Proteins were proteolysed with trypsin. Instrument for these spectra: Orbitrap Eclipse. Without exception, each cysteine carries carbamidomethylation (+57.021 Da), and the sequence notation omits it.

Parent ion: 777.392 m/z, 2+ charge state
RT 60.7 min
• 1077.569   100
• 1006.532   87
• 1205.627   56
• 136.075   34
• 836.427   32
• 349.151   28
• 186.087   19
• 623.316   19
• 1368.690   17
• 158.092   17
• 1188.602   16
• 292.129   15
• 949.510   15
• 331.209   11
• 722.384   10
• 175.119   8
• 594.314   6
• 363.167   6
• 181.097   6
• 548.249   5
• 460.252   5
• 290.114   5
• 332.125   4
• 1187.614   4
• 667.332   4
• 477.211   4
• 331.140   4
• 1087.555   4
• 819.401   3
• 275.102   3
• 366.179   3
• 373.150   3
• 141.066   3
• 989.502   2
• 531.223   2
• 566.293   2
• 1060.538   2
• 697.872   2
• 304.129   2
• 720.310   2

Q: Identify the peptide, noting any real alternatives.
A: NAYQAGLNVYEGVR (0.99)

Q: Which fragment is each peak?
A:
- Imm-Y, 136.075
- a2+, 158.092
- y1+, 175.119
- b2+, 186.087
- internal YQ, 292.129
- b3-H2O+, 331.140
- y3+, 331.209
- b3-NH3+, 332.125
- b3+, 349.151
- internal AYQ, 363.167
- y4+, 460.252
- b4+, 477.211
- b5-NH3+, 531.223
- b5+, 548.249
- y11-H2O++, 594.314
- y5+, 623.316
- y6+, 722.384
- y7-NH3+, 819.401
- y7+, 836.427
- y8+, 949.510
- y9-NH3+, 989.502
- y9+, 1006.532
- y10-NH3+, 1060.538
- y10+, 1077.569
- y11-H2O+, 1187.614
- y11-NH3+, 1188.602
- y11+, 1205.627
- y12+, 1368.690

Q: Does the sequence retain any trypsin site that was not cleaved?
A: No site was missed.

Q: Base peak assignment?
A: Ion: y10+. m/z: 1077.569. Corresponds to the last 10 residues (AGLNVYEGVR), charge 1+.